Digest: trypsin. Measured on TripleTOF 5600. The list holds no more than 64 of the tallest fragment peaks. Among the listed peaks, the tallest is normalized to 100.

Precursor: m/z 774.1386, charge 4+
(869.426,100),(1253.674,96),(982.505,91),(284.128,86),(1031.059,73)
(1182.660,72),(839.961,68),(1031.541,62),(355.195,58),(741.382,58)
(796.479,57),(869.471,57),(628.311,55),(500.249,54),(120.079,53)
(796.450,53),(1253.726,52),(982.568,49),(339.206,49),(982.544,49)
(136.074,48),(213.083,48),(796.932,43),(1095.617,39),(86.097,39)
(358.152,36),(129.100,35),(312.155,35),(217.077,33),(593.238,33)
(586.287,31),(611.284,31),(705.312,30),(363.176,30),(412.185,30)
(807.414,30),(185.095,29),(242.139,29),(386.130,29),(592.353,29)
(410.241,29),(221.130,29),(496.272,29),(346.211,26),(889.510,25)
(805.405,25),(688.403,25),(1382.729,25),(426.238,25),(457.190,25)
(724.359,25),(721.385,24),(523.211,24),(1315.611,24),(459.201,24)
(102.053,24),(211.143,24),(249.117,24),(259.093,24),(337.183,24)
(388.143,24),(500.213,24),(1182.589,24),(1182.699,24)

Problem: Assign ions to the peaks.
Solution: {"363.18": "y3 +GMR", "500.25": "y4 +H", "628.31": "y5 +Q", "741.38": "y6 +L", "869.43": "y7 +Q", "982.54": "y8 +L", "1095.62": "y9 +I", "1182.66": "y10 +S", "1253.67": "y11 +A", "796.45": "y14++ +PLQ", "839.96": "y15++ +S", "889.51": "y16++ +V", "982.51": "y18++ +DA", "1031.06": "y19++ +P", "459.20": "b4", "611.28": "y5-NH3", "724.36": "y6-NH3", "312.16": "b3-H2O", "705.31": "b6-H2O", "185.10": "internal SP", "259.09": "internal EE", "284.13": "internal PDA", "339.21": "internal PLQ", "410.24": "internal PLQA", "426.24": "internal SPLQ", "86.10": "imm. L/I", "120.08": "imm. F", "136.07": "imm. Y"}

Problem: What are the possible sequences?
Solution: LSEEYTFYPDAVSPLQASILQLQHGMR
ID confidence: 99%
Competing matches: none found

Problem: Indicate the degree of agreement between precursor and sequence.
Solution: The theoretical m/z is 774.1392, which gives an error of -0.8 ppm.

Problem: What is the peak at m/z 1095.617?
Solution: Ion: y9. m/z: 1095.617. Corresponds to the last 9 residues (ILQLQHGMR), charge 1+.

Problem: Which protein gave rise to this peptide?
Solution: Midasin (MDN1, Q9NU22), residues 3386 to 3412.

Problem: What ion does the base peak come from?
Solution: Ion: y7. m/z: 869.426. Corresponds to the last 7 residues (QLQHGMR), charge 1+.